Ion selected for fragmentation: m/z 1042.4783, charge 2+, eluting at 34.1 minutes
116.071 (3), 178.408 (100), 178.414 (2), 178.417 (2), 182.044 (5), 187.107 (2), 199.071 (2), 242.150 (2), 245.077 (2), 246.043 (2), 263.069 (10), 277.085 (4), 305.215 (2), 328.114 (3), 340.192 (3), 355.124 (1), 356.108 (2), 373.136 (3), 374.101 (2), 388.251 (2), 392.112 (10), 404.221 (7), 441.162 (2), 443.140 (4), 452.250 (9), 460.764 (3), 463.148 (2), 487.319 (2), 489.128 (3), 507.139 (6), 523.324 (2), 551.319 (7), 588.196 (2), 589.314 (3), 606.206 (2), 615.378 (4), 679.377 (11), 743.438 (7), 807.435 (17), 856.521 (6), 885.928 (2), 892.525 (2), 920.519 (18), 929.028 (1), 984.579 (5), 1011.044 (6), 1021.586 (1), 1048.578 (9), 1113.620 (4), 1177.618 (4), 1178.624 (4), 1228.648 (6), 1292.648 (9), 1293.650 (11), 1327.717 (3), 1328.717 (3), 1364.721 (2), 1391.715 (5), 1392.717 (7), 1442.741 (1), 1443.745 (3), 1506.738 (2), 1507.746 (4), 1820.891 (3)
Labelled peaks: y1+ = 116.071, y2+ = 187.107, b1+ = 452.250, b2+ = 551.319, b3+ = 679.377, b4+ = 807.435, b5+ = 920.519, b6+ = 1048.578, b7+ = 1177.618, b8+ = 1292.648, b9+ = 1391.715, b10+ = 1506.738, b2-CH4SO+ = 487.319, b3-CH4SO+ = 615.378, b4-CH4SO+ = 743.438, b5-CH4SO+ = 856.521, b6-CH4SO+ = 984.579, b7-CH4SO+ = 1113.620, b8-CH4SO+ = 1228.648, b9-CH4SO+ = 1327.717, b10-CH4SO+ = 1442.741, a2+ = 523.324, a5+ = 892.525, internal QED-H2O = 355.124, internal QED = 373.136, internal DM[+15.9949]E-H2O = 374.101, internal DM[+15.9949]E = 392.112, internal M[+15.9949]EDA = 463.148, internal DM[+15.9949]ED = 507.139, cleaved tag = 305.215, b7+ 13C = 1178.624, b8+ 13C = 1293.650, b9-CH4SO+ 13C = 1328.717, b9+ 13C = 1392.717
Possible sequences:
1) [+304.2071]-M[+15.9949]VQQLQEDVDM[+15.9949]EDAP	99%
Mods: a TMTpro tag on the N-terminus, oxidation on M1 and oxidation on M11
Monoisotopic mass: 2082.9410 Da
Precursor error: +0.5 ppm
Intensity explained: 50%
Bond coverage: 12 of 14
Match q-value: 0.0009
Protein: Probable ribosome biogenesis protein RLP24 (RSL24D1, Q9UHA3)
Protein positions: 149-163
Order taken from the database: M11-D13

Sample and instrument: Species sampled: Homo sapiens. Protease for the digest: trypsin. These are HCD spectra acquired on Orbitrap Fusion Lumos.